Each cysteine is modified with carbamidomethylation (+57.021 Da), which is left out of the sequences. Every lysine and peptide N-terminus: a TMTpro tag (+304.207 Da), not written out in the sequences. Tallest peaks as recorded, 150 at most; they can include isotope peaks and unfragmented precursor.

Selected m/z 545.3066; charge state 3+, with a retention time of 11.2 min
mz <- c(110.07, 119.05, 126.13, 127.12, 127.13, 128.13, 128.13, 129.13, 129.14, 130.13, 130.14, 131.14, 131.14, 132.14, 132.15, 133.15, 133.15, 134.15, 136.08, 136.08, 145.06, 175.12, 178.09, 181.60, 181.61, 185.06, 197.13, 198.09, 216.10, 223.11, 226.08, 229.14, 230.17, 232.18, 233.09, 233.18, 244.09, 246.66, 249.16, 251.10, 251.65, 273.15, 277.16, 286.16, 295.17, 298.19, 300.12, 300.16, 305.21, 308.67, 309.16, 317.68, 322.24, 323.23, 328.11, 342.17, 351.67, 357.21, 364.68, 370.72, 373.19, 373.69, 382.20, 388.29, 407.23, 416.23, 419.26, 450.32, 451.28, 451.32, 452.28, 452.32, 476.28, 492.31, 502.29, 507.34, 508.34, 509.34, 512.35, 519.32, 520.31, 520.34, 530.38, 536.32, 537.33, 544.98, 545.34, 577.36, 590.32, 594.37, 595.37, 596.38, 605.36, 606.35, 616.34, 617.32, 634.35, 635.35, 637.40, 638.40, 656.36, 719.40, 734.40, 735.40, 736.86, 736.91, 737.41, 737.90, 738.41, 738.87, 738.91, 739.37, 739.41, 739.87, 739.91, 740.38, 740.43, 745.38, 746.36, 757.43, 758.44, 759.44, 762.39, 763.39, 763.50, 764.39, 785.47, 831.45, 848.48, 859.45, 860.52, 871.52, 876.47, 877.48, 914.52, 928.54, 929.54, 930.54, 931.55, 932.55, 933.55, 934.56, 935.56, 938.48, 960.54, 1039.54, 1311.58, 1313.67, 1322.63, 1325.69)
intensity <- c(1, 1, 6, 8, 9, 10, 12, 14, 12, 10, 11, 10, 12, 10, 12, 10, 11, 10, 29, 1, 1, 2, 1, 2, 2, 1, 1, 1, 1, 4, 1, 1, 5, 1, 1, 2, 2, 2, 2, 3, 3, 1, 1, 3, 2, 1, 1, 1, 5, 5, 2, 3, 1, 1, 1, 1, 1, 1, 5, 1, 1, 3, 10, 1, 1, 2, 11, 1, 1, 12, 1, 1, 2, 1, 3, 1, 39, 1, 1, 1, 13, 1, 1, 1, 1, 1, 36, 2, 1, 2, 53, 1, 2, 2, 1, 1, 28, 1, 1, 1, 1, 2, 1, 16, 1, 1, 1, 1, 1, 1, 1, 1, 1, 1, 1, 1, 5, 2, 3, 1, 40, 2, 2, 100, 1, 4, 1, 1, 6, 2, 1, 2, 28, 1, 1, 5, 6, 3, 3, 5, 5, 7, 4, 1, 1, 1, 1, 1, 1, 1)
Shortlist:
1. NTNEIYSGK (near certain)
Calculated monoisotopic mass: 1632.8968 Da | Cleavages seen: 8 of 8 | Protein: Integrin beta-1 (Itgb1, P09055) | Observed mass: 1632.898 Da | Termini: one end was not made by the enzyme
Fragment assignments: y1 451.32; y2 508.34; y3 595.37; y3 2+ 298.19; y4 758.44; y5 871.52; b1 419.26; b2 520.31; b3 634.35; b4 763.39; b5 876.47; b6 1039.54; y3-H2O 577.36; y4-H2O 740.43; y4-H2O 2+ 370.72; b2-H2O 502.29; b3-H2O 616.34; b3-NH3 617.32; b4-H2O 745.38; b4-NH3 746.36; b5-NH3 859.45; a2 492.31; a3 606.35; a4 735.40; a5 848.48; internal SG 145.06; internal TN-H2O 198.09; internal TN 216.10; internal YS-CO 223.11; internal NE-H2O 226.08; internal YS-H2O 233.09; internal NE 244.09; internal IY-CO 249.16; internal YS 251.10; internal IY 277.16; Y immonium 136.08; whole tag 305.21; tag reporter 126.13; tag reporter 127.12; tag reporter 127.13; tag reporter 128.13; tag reporter 128.13; tag reporter 129.13; tag reporter 129.14; tag reporter 130.13; tag reporter 130.14; tag reporter 131.14; tag reporter 131.14; tag reporter 132.14; tag reporter 132.15; tag reporter 133.15; tag reporter 133.15; tag reporter 134.15; y1 isotope 452.32; y2 isotope 509.34; y3 isotope 596.38; b3 isotope 635.35; y4 isotope 759.44; b4 isotope 764.39; b5 isotope 877.48

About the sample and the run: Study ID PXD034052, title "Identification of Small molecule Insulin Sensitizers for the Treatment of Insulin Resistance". Sample source (organism): Mus musculus. Protease for the digest: trypsin. Note that the data were acquired on Orbitrap Eclipse with HCD fragmentation.